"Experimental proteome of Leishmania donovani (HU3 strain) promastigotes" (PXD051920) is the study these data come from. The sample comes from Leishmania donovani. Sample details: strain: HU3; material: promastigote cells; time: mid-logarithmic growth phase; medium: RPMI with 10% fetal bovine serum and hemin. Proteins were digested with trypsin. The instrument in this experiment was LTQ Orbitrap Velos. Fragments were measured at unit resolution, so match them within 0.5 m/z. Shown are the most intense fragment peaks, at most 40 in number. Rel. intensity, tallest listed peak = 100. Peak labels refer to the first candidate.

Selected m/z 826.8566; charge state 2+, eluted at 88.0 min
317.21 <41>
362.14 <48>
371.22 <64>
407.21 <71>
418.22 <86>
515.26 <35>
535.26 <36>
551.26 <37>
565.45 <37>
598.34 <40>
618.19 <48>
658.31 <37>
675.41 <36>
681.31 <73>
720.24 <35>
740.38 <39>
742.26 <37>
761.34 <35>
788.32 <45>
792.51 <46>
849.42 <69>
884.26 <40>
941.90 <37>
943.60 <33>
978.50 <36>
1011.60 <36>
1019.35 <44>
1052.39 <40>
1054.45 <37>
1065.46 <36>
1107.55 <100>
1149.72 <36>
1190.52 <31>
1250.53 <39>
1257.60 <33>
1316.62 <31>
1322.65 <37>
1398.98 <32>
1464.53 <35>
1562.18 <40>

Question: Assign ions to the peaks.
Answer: 1107.55: y9, 418.22: b4, 407.21: y3, 849.42: y7, 1322.65: y11, 658.31: b6-17, 978.50: y8, 675.41: b6

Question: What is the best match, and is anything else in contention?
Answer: SENSQEEELAEMEK
Certainty: almost certain, 99%

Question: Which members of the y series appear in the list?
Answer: y3, y7, y8, y9 and y11.

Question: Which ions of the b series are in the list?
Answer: b4 and b6.